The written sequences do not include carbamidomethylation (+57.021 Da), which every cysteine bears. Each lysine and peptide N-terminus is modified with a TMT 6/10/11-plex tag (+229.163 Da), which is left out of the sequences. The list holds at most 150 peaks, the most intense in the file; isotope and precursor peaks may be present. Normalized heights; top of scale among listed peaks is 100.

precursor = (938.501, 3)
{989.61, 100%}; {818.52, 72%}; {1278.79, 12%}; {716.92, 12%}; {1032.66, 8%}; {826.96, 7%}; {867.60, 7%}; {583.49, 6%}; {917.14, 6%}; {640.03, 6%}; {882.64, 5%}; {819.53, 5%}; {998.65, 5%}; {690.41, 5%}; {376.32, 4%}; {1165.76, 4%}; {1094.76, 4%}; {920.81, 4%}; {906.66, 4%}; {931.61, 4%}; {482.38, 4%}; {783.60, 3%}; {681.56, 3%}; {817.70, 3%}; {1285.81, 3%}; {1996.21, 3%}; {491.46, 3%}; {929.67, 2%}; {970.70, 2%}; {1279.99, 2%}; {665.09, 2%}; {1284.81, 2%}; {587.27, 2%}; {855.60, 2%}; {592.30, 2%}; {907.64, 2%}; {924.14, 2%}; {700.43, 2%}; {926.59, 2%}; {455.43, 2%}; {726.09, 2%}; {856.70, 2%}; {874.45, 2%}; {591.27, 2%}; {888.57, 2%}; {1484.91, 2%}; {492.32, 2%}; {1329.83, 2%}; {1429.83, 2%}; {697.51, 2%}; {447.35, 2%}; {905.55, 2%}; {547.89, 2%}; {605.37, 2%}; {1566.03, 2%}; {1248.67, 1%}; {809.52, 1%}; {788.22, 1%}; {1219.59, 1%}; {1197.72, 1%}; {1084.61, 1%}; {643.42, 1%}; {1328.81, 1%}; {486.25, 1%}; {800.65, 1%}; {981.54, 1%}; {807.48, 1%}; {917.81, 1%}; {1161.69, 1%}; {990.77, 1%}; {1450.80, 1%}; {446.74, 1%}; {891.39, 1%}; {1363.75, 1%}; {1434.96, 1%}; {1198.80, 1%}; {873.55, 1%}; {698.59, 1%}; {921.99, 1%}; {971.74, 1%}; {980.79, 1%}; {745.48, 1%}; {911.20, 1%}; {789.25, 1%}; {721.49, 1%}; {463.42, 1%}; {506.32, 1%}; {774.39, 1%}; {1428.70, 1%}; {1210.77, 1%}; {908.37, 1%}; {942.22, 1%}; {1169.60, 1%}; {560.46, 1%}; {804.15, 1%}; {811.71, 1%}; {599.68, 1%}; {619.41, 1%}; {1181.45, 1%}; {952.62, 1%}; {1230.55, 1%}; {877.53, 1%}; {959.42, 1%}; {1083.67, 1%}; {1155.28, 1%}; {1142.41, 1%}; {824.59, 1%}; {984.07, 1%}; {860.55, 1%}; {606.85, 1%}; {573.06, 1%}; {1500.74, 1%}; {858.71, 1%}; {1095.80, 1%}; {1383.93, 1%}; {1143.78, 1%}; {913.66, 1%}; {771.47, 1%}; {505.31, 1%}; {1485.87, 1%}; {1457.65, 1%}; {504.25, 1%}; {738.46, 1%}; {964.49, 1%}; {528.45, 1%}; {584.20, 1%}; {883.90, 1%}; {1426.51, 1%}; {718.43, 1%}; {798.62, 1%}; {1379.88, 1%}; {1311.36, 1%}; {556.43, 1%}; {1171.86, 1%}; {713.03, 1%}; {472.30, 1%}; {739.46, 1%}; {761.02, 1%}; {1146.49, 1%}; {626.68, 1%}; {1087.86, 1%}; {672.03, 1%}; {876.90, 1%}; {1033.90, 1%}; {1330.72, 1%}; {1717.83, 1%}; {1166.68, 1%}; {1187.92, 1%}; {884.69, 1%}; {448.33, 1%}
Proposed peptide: PQPDAATALAITADSETLPESEK
ID confidence: 0.99
Lower-ranked matches: n/a
Elemental formula: C116[13C]8H203N27[15N]2O44
Matched intensity: 63%
Backbone bonds with an ion: 12 of 22
Protein match: DNA repair endonuclease XPF (ERCC4, Q92889)
Neutral mass: 2812.481 Da
Order not fixed by the main ion series: P1-A8, A13-D14, P19-E20, S21-E22
Explained peaks:
mz,ion
376.32,y1
592.30,y3
818.52,y5
931.61,y6
1032.66,y7
917.14,y15^2
1094.76,b9
1165.76,b10
583.49,b10^2
1278.79,b11
640.03,b11^2
690.41,b12^2
783.60,b14^2
826.96,b15^2
1996.21,b18
998.65,b18^2
681.56,b12-H2O^2
716.92,b13-H2O^2
989.61,b18-H2O^2
819.53,y5 M+1
1095.80,b9 M+1
1166.68,b10 M+1
1279.99,b11 M+1

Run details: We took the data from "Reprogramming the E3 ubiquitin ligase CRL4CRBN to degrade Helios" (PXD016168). Origin (species): Homo sapiens. Sample conditions: run type: fraction series; strain: Jurkat; material: cells; health: T-cell acute lymphoblastic leukemia cell line; time: 4 hours; tmt channels: vehicle (DMSO) x3, ALV1 1 µM, ALV2 1 µM; fraction: 13. Digestion protease: trypsin. Tandem mass spectra were obtained on Orbitrap Fusion Lumos by means of CID fragmentation. Fragment tolerance: 0.5 m/z.